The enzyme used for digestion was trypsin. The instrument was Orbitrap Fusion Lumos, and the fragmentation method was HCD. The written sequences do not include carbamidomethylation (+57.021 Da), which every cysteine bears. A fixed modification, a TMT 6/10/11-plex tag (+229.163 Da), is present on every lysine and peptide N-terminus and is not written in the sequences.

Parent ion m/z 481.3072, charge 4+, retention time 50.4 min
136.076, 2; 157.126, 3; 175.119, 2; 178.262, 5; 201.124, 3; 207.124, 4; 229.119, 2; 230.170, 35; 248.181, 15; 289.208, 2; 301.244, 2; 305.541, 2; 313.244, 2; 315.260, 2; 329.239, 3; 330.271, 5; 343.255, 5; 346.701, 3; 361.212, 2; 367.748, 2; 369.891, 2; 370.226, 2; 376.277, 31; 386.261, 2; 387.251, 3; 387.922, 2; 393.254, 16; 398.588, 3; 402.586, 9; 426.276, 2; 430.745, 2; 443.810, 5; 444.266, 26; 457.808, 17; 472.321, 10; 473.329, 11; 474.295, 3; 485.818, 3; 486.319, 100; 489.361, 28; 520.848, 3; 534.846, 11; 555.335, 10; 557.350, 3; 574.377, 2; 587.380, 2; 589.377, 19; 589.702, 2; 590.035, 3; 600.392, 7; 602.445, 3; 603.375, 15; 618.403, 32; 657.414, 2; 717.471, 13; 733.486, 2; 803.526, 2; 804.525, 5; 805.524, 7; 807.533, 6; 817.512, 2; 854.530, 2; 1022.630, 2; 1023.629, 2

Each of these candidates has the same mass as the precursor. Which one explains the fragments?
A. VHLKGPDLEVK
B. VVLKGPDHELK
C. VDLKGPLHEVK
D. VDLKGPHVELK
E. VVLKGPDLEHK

D: VDLKGPHVELK. How many b and y ions does each candidate match? 6 for A, 4 for B, 8 for C, 13 for D and 2 for E.

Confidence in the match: 99%
Peak identities: 201.12 [DL-28 internal], 229.12 [DL internal], 230.17 [tag ion], 301.24 [a1], 329.24 [b1], 376.28 [y1], 402.59 [b7(3+)], 444.27 [b2], 457.81 [b4(2+)], 486.32 [b5(2+)], 489.36 [y2], 534.85 [b6(2+)], 557.35 [b3], 600.39 [y3-18], 603.38 [b7(2+)], 618.40 [y3], 717.47 [y4], 854.53 [y5]